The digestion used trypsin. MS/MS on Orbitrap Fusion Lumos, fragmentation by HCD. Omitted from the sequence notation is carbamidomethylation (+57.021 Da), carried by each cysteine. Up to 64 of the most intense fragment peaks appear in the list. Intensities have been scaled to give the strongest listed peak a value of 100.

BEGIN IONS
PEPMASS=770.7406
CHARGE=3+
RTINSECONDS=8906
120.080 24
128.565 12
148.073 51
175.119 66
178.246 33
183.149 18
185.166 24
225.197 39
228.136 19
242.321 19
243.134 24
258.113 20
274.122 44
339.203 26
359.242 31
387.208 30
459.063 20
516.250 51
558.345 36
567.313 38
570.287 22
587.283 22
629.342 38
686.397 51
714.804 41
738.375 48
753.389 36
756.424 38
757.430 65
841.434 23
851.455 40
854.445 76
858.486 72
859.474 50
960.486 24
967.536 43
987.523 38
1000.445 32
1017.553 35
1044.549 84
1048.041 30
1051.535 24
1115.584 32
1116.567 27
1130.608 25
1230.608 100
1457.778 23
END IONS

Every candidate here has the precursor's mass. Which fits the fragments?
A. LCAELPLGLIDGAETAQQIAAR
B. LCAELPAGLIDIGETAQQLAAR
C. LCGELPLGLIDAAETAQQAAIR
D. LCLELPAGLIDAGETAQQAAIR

Option D.

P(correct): 0.99
Peak assignments: 175.119 -> y1; 359.242 -> y3; 558.345 -> y5; 686.397 -> y6; 757.430 -> y7; 858.486 -> y8; 987.523 -> y9; 1044.549 -> y10; 1115.584 -> y11; 1230.608 -> y12; 274.122 -> b2; 387.208 -> b3; 516.250 -> b4; 629.342 -> b5; 854.445 -> b8; 967.536 -> b9; 243.134 -> internal LE; 339.203 -> internal LPAG; 567.313 -> internal PAGLID